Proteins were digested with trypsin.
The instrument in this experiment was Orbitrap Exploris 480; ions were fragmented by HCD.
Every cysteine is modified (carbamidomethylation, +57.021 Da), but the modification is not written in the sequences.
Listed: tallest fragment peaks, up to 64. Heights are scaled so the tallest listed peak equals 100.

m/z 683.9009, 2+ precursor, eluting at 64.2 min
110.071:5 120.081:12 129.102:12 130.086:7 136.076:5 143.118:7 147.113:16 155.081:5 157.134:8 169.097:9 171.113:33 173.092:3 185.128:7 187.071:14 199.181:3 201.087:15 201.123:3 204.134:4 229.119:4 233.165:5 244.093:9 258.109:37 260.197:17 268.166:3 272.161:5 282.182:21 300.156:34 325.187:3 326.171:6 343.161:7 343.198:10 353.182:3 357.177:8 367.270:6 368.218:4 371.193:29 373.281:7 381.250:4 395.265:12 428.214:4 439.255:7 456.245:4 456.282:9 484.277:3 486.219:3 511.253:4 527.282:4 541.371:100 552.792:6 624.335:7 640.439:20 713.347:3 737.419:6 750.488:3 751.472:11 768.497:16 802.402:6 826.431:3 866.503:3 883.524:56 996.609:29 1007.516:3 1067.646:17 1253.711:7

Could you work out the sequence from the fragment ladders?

Precursor m/z = 683.9009, charge = 2+, neutral mass = 1365.787 Da.

y series (read from the C-terminus; start 19.018, water plus a proton):
y1 147.113: +128.095 = K
y2 260.197: +113.084 = L/I
y3 373.281: +113.084 = L/I
y5 541.371: +168.090 = a gap that fits A + P (order open)
y6 640.439: +99.068 = V
y7 768.497: +128.058 = Q
y8 883.524: +115.027 = D
y9 996.609: +113.085 = L/I
y10 1067.646: +71.037 = A
y? 1253.711: +186.065 = a gap that fits W, or A + D, or E + G (order open)
Remainder from the last y ion to MH+: 113.08 = L/I

For the b series, read from the N-terminus and start from a proton (1.007):
b2 171.113: +170.106 = a gap that fits A + V, or G + L/I (order open)
b3 300.156: +129.043 = E
b4 371.193: +71.037 = A
b5 484.277: +113.084 = L/I
b? 826.431: +342.154 = an unresolved gap

Joining the ladders at b 171.113 and y 1253.711: 57.02 = G

Result: LGEALDQV<168.090>LLK, incomplete where a mass is shown. I and L are not distinguished.

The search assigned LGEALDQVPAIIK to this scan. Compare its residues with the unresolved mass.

168.090 Da is PA, whose residues add up to 168.090.
Peptide mass: 1365.787 Da (calculated).

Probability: 99%
Ion assignments:
y5 541.37
y8 883.52
internal-GEA 258.11
b3 300.16
b2 171.11
b4 371.19
y9 996.61
internal-PAI 282.18
y6 640.44
y2 260.20
y10 1067.65
y1 147.11
y7 768.50
internal-EA 201.09
internal-GE 187.07
y1-H2O 129.10
internal-PAII 395.27
y7-NH3 751.47
a4 343.20
internal-PA 169.10
internal-DQ 244.09
a5 456.28
internal-AL-CO 157.13
internal-LDQ 357.18
y1-NH3 130.09
y12 1253.71
internal-DQV 343.16
y3 373.28
a2 143.12
internal-AL 185.13
a3 272.16
internal-LDQV 456.25
internal-LD 229.12
internal-ALDQ 428.21
internal-VPAI 381.25
internal-EA-CO 173.09
y8-NH3 866.50
b8 826.43
internal-QVP 325.19
b5 484.28
b4-H2O 353.18
internal-VPA 268.17
internal-LD-CO 201.12